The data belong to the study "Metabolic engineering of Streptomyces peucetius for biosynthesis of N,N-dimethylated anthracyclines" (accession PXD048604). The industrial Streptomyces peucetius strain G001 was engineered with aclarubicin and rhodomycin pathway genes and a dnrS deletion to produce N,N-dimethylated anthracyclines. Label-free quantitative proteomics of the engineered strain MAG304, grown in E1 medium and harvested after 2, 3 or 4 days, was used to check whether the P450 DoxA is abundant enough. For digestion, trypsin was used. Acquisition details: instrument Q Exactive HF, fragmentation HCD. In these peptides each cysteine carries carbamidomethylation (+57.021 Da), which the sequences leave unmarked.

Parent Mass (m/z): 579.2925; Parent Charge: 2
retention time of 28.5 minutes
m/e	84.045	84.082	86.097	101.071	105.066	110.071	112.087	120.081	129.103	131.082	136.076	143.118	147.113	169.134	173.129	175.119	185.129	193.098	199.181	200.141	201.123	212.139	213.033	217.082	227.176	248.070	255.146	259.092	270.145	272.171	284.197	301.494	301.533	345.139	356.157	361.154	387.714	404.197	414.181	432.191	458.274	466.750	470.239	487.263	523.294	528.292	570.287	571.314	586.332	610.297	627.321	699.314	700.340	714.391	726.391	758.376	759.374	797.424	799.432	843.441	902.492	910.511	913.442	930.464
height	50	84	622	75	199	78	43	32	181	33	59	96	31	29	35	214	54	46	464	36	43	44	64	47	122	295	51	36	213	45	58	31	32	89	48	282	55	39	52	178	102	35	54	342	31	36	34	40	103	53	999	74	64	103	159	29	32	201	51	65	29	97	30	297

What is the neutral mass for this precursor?
Using (m/z − 1.00728) × 2, the mass is 1156.570 Da.

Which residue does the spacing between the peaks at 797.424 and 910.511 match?
It works out to 113.087, which fits leucine or isoleucine (L/I) (residue mass 113.084).

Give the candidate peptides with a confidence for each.
SCLAVPGSNPR
Confidence: confident

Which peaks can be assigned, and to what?
- imm L/I, 86.097
- imm R-NH3, 112.087
- y1, 175.119
- internal LA, 185.129
- b2, 248.070
- y2-NH3, 255.146
- y2, 272.171
- internal LAV, 284.197
- internal PGSN, 356.157
- b3, 361.154
- a4, 404.197
- b4-H2O, 414.181
- b4, 432.191
- prec-H2O++, 570.287
- b6-H2O, 610.297
- y6, 627.321
- y7, 726.391
- y8, 797.424
- y9, 910.511
Looks chimeric with: LISEQVPSGAR, 2+, precursor 578.82. Ions: b2 227.176, y5 487.263, y6 586.332, y7 714.391, y9 930.464